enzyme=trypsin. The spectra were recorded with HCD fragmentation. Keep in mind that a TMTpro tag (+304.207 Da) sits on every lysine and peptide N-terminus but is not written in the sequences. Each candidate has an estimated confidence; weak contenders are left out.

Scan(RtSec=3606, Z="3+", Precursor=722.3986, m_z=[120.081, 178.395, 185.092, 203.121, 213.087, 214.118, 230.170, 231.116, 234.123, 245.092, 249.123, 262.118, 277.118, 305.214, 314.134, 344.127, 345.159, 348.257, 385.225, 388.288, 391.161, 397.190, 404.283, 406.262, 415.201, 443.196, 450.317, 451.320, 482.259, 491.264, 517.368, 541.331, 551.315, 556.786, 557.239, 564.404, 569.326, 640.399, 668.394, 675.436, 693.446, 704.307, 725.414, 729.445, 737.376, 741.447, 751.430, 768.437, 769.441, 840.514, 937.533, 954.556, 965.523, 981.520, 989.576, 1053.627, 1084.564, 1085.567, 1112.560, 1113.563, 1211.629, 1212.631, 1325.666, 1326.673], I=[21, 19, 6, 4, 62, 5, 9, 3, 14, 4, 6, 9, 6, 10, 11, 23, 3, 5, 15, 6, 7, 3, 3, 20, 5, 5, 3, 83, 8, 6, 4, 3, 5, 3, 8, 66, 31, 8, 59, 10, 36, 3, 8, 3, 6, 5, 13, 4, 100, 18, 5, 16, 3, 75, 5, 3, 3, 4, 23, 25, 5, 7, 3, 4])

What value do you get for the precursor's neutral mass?
Applying (m/z − 1.00728) × 3 yields 2164.174 Da.

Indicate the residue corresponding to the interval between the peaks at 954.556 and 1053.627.
The peaks are 99.071 apart, matching valine (V) with residue mass 99.068.

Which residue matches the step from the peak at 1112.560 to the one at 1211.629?
It works out to 99.069, which fits valine (V) (residue mass 99.068).

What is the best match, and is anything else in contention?
#1 TYVTPDMVNFELK | almost certain, 99%

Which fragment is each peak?
120.08 = imm F | 185.09 = internal PD-CO | 203.12 = internal MV-CO | 213.09 = internal PD | 214.12 = internal VN | 231.12 = internal MV | 234.12 = internal NF-CO | 249.12 = internal FE-CO | 262.12 = internal NF | 277.12 = internal FE | 305.21 = cleaved tag | 314.13 = internal TPD | 344.13 = internal PDM | 345.16 = internal MVN | 391.16 = internal NFE | 406.26 = b1 | 443.20 = internal PDMV | 451.32 = y1 | 541.33 = a2 | 551.32 = b2-H2O | 557.24 = internal PDMVN | 564.40 = y2 | 569.33 = b2 | 640.40 = a3 | 668.39 = b3 | 675.44 = y3-H2O | 693.45 = y3 | 704.31 = internal PDMVNF | 741.45 = a4 | 751.43 = b4-H2O | 769.44 = b4 | 840.51 = y4 | 937.53 = y5-NH3 | 954.56 = y5 | 981.52 = b6 | 1053.63 = y6 | 1084.56 = a7 | 1085.57 = a7 M+1 | 1112.56 = b7 | 1113.56 = b7 M+1 | 1211.63 = b8 | 1212.63 = b8 M+1 | 1325.67 = b9 | 1326.67 = b9 M+1

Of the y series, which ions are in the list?
y1, y2, y3, y4, y5 and y6.

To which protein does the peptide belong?
Large ribosomal subunit protein mL41 (MRPL27, P36526), residues 79 to 91.